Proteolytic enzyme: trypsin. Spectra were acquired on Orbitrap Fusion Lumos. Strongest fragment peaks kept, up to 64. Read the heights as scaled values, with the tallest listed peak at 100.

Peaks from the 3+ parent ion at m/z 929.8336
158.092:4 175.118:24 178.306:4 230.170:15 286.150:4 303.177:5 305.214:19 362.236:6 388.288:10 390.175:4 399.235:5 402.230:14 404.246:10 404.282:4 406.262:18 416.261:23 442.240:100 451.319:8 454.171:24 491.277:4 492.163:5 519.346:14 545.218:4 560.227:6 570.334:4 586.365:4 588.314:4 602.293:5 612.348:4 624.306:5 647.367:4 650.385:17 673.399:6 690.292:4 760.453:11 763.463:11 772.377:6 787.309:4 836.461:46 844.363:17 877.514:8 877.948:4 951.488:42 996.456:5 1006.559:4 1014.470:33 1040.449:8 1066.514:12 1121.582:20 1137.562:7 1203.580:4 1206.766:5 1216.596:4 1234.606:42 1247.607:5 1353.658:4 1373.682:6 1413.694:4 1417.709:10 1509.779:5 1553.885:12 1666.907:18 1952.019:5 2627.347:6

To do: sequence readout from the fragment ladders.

Precursor neutral mass is 2786.479 Da (m/z 929.8336, charge state 3+).

The y ladder begins at 19.018 (water plus a proton) and is read from the C-terminus:
y1 175.118: +156.100 = R
y2 303.177: +128.059 = Q
y3 416.261: +113.084 = L/I
y5 586.365: +170.104 = a gap, perhaps A + V, or G + L/I
y6 673.399: +87.034 = S
y7 836.461: +163.062 = Y
y8 951.488: +115.027 = D
y9 1066.514: +115.026 = D
y10 1137.562: +71.048 = A
y11 1234.606: +97.044 = P
y12 1666.907: +432.301 = K(+304.21)
Between the last y ion and the whole peptide (MH+): 1120.58 = an unread stretch

Take a proton (1.007) as the start and read the b series from the N-terminus:
b1 406.262: +405.255 = T with the terminal +304.21
b2 519.346: +113.084 = L/I
b3 650.385: +131.039 = M
b4 763.463: +113.078 = L/I
b5 877.514: +114.051 = N
b6 1006.559: +129.045 = E
b7 1121.582: +115.023 = D
b8 1553.885: +432.303 = K(+304.21)
b 1952.019: +398.134 = an unread stretch

What the steps support is (+304.21)-TLMLNEDK(+304.21)PADDYS[170.104]LQR; they leave the rest open. L = Leu or Ile.

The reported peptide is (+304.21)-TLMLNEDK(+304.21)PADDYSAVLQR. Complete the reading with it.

170.104: AV, 170.106 by calculation
The peptide's calculated mass is 2786.477 Da.

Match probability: 99%
Assignments:
y(7)	836.461
y(11)	1234.606
y(8)	951.488
y(1)	175.118
y(3)	416.261
b(7)	1121.582
cleaved tag	305.214
y(12)	1666.907
b(1)	406.262
b(3)	650.385
b(2)	519.346
y(9)	1066.514
b(8)	1553.885
b(4)	763.463
b(5)	877.514
y(10)	1137.562
y(6)	673.399
y(2)	303.177
y(3)-NH3	399.235
b(12)	1952.019
y(1)-NH3	158.092
y(2)-NH3	286.150
b(6)	1006.559
y(11)-H2O	1216.596
y(5)	586.365